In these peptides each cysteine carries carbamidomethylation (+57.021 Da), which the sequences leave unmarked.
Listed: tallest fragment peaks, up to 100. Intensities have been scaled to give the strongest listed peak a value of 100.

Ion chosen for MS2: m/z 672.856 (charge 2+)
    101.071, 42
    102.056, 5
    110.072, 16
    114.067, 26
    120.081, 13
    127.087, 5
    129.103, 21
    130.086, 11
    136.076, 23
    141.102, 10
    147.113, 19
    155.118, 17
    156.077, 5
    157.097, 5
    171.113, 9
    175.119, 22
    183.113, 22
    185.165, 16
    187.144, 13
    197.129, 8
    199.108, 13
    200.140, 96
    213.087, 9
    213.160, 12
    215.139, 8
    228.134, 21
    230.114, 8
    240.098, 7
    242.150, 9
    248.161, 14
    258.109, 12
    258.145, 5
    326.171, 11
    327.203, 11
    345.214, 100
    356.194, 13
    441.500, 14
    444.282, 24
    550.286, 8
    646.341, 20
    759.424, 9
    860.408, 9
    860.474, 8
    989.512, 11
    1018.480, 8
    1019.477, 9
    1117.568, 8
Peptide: NLQETISDVPTK (confidence 0.99)
Modified residues: none | Chemical formula: C57H97N15O22 | Share of listed intensity explained: 67% | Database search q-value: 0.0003 | Protein's organism: Rattus norvegicus | Order taken from the database: N1-L2, S7-D8
Fragment matches:
m/z 101.071: imm(Q)
m/z 102.056: imm(E)
m/z 129.103: y1-H2O
m/z 130.086: y1-NH3
m/z 147.113: y1
m/z 171.113: int(PT-CO)
m/z 187.144: int(TI-CO)
m/z 197.129: int(VP)
m/z 199.108: int(PT)
m/z 200.140: a2
m/z 215.139: int(TI)
m/z 228.134: b2
m/z 230.114: int(QE-CO)
m/z 240.098: int(QE-H2O)
m/z 242.150: int(LQ)
m/z 248.161: y2
m/z 258.109: int(QE)
m/z 327.203: y3-H2O
m/z 345.214: y3
m/z 356.194: b3
m/z 444.282: y4
m/z 550.286: y10-H2O++
m/z 646.341: y6
m/z 759.424: y7
m/z 860.474: y8
m/z 989.512: y9
m/z 1117.568: y10

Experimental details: Sampled organism(s): Rattus norvegicus. Experimental condition: method: nanoLC-MS/MS, data-dependent acquisition, label-free. Proteolytic enzyme: trypsin.